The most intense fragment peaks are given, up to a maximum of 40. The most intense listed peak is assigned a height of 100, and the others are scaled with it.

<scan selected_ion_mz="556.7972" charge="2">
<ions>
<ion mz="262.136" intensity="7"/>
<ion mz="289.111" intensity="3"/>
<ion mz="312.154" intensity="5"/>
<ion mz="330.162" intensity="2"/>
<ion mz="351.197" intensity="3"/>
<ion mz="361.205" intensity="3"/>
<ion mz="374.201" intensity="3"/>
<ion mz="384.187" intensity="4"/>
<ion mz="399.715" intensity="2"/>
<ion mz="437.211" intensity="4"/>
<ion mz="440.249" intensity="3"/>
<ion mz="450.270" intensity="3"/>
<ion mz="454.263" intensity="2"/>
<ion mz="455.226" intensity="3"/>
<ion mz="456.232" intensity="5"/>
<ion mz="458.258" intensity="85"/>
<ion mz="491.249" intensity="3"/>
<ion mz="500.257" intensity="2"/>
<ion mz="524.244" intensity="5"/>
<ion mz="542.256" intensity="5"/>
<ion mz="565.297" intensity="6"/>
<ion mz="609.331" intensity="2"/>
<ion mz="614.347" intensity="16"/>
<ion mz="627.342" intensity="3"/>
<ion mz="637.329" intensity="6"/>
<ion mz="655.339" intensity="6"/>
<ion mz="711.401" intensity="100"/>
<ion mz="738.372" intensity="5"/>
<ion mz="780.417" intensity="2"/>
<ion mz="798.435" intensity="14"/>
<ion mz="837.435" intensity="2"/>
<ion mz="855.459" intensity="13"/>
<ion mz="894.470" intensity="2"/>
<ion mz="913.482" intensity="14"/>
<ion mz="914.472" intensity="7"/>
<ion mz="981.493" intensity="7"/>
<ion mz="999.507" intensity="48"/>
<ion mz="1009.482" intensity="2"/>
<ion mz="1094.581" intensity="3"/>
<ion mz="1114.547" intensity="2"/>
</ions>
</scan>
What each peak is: {"y2": 262.136, "int. SGGS": 289.111, "int. PVD": 312.154, "y3": 361.205, "b5-18": 384.187, "y8^2": 399.715, "y4-18": 440.249, "int. PGVPV": 450.270, "y4": 458.258, "y11-18^2": 491.249, "y11^2": 500.257, "int. PGVPVD": 565.297, "y6": 614.347, "a8": 627.342, "b8-18": 637.329, "b8": 655.339, "y7": 711.401, "y8-18": 780.417, "y8": 798.435, "y9-18": 837.435, "y9": 855.459, "y10-18": 894.470, "y11-18": 981.493, "y11": 999.507}
Candidate: LSGGSPGVPVDK (almost certain, 99%)
Molecular formula: C48H81N13O17 | Calculated mass: 1111.5873 Da | Mass error: -6.7 ppm | Matched intensity: 84% | Cleavages seen: 8 of 11 | Residues whose order the peaks leave open: S2-G3, G7-V8, D11-K12

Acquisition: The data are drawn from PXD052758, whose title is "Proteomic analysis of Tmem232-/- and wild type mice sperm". The sample comes from Mus musculus. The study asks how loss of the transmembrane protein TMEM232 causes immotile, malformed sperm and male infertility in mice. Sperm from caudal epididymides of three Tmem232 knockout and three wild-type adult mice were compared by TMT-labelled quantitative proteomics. Experimental condition: material: sperm from caudal epididymis; time: 8 weeks old; multiplexed genotypes: Tmem232 knockout and wild type. Digested with trypsin. Instrument for these spectra: timsTOF Pro. Fragments with a clear isotope pattern were recalculated as singly charged ions.